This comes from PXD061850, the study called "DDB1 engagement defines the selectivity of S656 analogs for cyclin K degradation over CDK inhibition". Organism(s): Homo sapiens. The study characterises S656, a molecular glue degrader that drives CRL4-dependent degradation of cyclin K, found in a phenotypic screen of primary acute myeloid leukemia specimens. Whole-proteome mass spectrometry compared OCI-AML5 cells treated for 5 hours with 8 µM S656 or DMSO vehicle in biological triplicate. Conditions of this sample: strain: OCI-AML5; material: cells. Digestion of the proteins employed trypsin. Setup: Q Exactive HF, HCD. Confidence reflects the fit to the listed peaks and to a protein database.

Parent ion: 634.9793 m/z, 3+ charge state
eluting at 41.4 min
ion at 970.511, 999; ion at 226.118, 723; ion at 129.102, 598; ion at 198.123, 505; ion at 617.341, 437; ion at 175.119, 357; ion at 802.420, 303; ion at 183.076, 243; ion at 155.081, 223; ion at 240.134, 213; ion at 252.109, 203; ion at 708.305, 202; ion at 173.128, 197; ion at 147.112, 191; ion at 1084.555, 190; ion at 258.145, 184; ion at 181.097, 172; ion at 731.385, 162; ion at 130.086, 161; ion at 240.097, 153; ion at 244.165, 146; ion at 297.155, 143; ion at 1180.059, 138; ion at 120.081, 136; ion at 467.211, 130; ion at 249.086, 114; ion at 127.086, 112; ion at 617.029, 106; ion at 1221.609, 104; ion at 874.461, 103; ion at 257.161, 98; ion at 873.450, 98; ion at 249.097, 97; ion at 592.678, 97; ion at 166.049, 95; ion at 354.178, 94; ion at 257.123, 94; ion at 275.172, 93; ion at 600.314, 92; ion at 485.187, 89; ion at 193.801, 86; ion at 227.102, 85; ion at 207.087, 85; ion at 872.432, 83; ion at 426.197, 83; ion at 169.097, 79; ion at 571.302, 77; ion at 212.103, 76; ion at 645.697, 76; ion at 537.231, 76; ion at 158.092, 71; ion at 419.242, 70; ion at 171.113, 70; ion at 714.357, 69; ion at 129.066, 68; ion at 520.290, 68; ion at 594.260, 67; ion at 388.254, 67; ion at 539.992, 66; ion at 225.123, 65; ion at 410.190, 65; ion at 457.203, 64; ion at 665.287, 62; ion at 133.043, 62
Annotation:
y1-NH3	158.092
int(PA)	169.097
y1	175.119
a2	198.123
int(NP)	212.103
b2	226.118
int(PAA)	240.134
int(HN)	252.109
int(QQ)	257.123
b3	297.155
int(NPAA)	354.178
b7²⁺	410.190
y3	419.242
b4	426.197
int(QAEQ)	457.203
b8²⁺	467.211
y4	520.290
b5-NH3	537.231
y5-NH3	600.314
y5	617.341
b6-NH3	665.287
y6-NH3	714.357
y6	731.385
y7	802.420
y9	970.511
y10	1084.555
y11	1221.609
Peptide: [Delta:H(2)C(2)]-AQAEQQHNPAANPTMIR
Probability correct: 0.85
Competing matches: other - 0.15
Calculated monoisotopic mass: 1901.9166 Da
Matched intensity: 54%